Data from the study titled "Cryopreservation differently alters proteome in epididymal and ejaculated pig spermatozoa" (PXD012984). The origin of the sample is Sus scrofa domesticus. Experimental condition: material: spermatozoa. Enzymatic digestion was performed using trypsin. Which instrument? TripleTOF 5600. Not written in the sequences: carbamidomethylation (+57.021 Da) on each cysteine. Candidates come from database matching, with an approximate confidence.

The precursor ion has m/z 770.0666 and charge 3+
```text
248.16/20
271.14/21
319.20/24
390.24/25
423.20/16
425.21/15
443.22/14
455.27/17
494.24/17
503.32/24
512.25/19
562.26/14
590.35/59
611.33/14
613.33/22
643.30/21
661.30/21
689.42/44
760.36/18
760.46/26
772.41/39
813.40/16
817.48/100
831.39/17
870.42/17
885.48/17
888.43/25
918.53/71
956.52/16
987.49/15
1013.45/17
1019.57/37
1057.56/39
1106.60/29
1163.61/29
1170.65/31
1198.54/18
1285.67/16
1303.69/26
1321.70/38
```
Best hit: MSTGGGVAVAGVGTGSTTGAVSLAATK
Probability: 99%
Mods: none
Formula: C95H166N28O36S
Residues the ladder does not order: M1-A8, G13-T14, T26-K27
Fragment assignments: 248.16 [y2] | 271.14 [int(GGGV)] | 319.20 [y3] | 390.24 [y4] | 503.32 [y5] | 590.35 [y6] | 661.30 [b8] | 689.42 [y7] | 760.36 [b9] | 760.46 [y8] | 813.40 [b10-H2O] | 817.48 [y9] | 831.39 [b10] | 870.42 [b11-H2O] | 888.43 [b11] | 918.53 [y10] | 987.49 [b12] | 1019.57 [y11] | 1106.60 [y12] | 1163.61 [y13] | 1303.69 [y15-H2O] | 1321.70 [y15]